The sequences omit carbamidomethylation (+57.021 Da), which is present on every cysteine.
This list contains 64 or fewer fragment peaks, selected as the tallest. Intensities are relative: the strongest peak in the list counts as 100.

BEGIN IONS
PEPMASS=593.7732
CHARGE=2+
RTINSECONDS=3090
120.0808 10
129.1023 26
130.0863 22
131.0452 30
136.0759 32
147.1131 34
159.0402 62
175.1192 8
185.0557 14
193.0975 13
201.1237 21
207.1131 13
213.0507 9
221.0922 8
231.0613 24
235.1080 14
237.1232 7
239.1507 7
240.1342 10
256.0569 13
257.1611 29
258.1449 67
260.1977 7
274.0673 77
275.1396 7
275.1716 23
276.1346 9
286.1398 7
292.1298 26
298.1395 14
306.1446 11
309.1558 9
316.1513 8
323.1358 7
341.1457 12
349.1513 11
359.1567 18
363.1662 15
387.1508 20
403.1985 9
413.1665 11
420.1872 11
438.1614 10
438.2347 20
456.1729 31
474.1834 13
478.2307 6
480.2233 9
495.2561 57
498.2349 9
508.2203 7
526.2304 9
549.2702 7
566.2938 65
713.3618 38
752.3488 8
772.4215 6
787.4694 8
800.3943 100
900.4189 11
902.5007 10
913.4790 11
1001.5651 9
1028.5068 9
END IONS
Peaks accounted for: 147.1131 is y1 | 275.1716 is y2 | 438.2347 is y3 | 495.2561 is y4 | 566.2938 is y5 | 713.3618 is y6 | 800.3943 is y7 | 913.4790 is y8 | 1028.5068 is y9 | 159.0402 is b1 | 274.0673 is b2 | 387.1508 is b3 | 474.1834 is b4 | 129.1023 is y1-18 | 130.0863 is y1-17 | 257.1611 is y2-18 | 258.1449 is y2-17 | 478.2307 is y4-17 | 549.2702 is y5-17 | 275.1396 is y5-17(2+) | 256.0569 is b2-18 | 456.1729 is b4-18 | 131.0452 is a1 | 359.1567 is a3 | 193.0975 is int. GY-28 | 201.1237 is int. LS | 207.1131 is int. SF-28 | 221.0922 is int. GY | 235.1080 is int. SF | 276.1346 is int. FAG | 292.1298 is int. YQ | 298.1395 is int. DLS-18 | 306.1446 is int. SFA | 316.1513 is int. DLS | 349.1513 is int. GYQ | 363.1662 is int. SFAG | 420.1872 is int. AGYQ | 120.0808 is imm(F) | 136.0759 is imm(Y)
First choice: [Carbamyl]-DDLSFAGYQK (prob. 0.99)
Modified residues: carbamylation on the N-terminus
Formula: C52H75N13O19
Precursor mass error: +1.4 ppm
Bonds covered: 9 of 9
Source protein: Twinfilin-2 (TWF2, Q6IBS0)
Location: 127-136

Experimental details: This sample is of Homo sapiens origin. Experimental condition: clinical group: histologically normal; time: adult; material: CD4+ T cells; extract: basic reversed-phase peptide fractionation; method: basic reversed-phase fractionation, LTQ Orbitrap Elite; fraction: 20. The protein sample was treated with trypsin for digestion. Frag. method: HCD.